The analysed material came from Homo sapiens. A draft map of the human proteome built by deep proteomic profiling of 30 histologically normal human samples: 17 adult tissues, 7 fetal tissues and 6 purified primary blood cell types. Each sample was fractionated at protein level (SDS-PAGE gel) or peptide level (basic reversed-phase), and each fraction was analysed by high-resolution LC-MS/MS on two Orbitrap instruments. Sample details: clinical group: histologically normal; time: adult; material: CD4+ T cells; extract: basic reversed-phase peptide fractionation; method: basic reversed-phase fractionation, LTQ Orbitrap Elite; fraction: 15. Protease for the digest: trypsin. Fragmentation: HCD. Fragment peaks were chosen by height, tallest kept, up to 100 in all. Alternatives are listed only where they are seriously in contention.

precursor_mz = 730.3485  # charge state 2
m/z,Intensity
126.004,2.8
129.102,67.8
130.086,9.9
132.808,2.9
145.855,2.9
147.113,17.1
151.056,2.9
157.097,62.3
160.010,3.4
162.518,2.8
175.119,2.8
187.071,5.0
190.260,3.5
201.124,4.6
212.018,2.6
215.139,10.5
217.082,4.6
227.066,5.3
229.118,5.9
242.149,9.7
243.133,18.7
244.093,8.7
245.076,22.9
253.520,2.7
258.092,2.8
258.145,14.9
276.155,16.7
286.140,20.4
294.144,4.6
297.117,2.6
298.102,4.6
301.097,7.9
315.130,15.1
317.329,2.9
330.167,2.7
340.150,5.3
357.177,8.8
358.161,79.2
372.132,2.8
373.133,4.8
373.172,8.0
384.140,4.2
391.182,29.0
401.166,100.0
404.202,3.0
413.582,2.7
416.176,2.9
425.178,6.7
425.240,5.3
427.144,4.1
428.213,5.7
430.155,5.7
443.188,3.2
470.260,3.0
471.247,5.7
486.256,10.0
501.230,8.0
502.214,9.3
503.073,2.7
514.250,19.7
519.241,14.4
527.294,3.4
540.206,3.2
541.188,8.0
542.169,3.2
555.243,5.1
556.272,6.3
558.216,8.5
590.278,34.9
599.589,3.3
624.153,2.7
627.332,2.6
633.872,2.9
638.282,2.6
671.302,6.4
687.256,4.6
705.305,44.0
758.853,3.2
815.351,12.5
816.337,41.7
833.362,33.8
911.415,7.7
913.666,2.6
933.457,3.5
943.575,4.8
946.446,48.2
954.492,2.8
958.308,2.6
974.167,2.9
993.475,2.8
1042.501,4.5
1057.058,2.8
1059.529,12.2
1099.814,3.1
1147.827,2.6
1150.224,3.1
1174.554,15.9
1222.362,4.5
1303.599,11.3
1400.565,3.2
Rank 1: (carb)-LEDLLQDAQDEK
Confidence in the match: firm
Intensity explained: 79% | Bond coverage: 11 of 11 | Species: Homo sapiens | Neutral mass: 1458.682 Da | Residues the ladder does not order: none
Annotated peaks: 129.102 a1, 130.086 y1-NH3, 147.113 y1, 157.097 b1, 187.071 internal DA, 201.124 internal DL-CO, 217.082 internal ED-CO, 227.066 internal ED-H2O, 229.118 internal DL, 242.149 internal LQ, 244.093 internal QD, 245.076 internal ED, 258.145 a2, 276.155 y2, 286.140 b2, 315.130 internal QDA, 340.150 internal EDL-H2O, 357.177 internal LQD, 358.161 internal EDL, 373.133 internal QDE, 373.172 a3, 391.182 y3, 401.166 b3, 428.213 internal LQDA, 430.155 internal DAQD, 443.188 internal QDAQ, 470.260 internal DLLQ, 471.247 internal EDLL, 486.256 a4, 501.230 y4-H2O, 502.214 y4-NH3, 514.250 b4, 519.241 y4, 590.278 y5, 627.332 b5, 705.305 y6, 815.351 y7-H2O, 816.337 y7-NH3, 833.362 y7, 946.446 y8, 1042.501 y9-NH3, 1059.529 y9, 1174.554 y10, 1303.599 y11